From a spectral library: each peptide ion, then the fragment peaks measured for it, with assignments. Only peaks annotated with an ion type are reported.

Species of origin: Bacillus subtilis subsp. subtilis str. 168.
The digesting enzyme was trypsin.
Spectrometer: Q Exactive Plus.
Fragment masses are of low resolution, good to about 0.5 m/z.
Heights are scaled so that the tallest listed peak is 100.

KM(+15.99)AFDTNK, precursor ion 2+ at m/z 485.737
147.1 7 y1
244.2 10 y2-NH3
261.1 14 y2
276.1 6 b2
347.2 6 b3
362.2 100 y3
363.3 12 y3+i
591.3 14 b5-H2O
592.2 31 b5-NH3
609.2 83 b5
610.3 21 b5+i
624.3 7 y5
695.4 56 y6
696.5 16 y6+i
710.2 7 b6
824.3 19 b7
825.3 24 y7-NH3
826.4 7 y7-NH3+i
842.4 91 y7
843.4 36 y7+i
Chance of being right: 99%

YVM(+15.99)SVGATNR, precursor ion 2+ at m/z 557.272
175.2 2 y1
235.2 8 a2
263.0 5 b2
390.2 6 y3
410.1 7 b3
426.3 9 y8^2
461.2 10 y4
479.3 5 b4-H2O
497.3 3 b4
518.3 100 y5
519.5 10 y5+i
568.3 3 a5
578.2 23 b5-H2O
579.1 2 b5-H2O+i
596.2 11 b5
597.4 2 b5+i
617.5 10 y6
653.2 2 b6
704.6 21 y7
705.6 3 y7+i
724.5 1 b7
833.5 5 y8-H2O
834.6 3 y8-H2O+i
851.5 28 y8
852.5 5 y8+i
Chance of being right: 99%

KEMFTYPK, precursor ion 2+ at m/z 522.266
226.2 20 y2-H2O
240.1 6 b2-H2O
241.2 11 b2-NH3
244.1 34 y2
258.2 7 b2
389.4 8 b3 or y3-H2O
407.2 10 y3
408.4 3 y3+i
619.3 7 b5-H2O
655.5 15 y5
656.5 6 y5+i
782.4 19 b6-H2O
786.4 89 y6
787.4 28 y6+i
800.4 28 b6
801.5 10 b6+i
897.4 13 b7
915.5 100 y7
916.6 47 y7+i
Chance of being right: 99%

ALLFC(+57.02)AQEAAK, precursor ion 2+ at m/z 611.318
185.0 7 b2
218.1 3 y2
289.3 5 y3
298.0 15 b3
389.3 2 y7^2
400.2 5 y4-H2O
417.2 10 a4
418.3 12 y4
445.3 9 b4
462.7 22 y8^2
519.2 64 y9^2
546.3 12 y5
575.9 6 y10^2
577.3 7 a5
617.2 4 y6
676.4 10 b6
777.4 100 y7
778.4 8 y7+i
924.4 99 y8
925.4 14 y8+i
933.3 6 b8
1004.3 14 b9
1005.4 3 b9+i
1037.4 25 y9
1058.3 2 b10-NH3
1075.3 14 b10
Chance of being right: 99%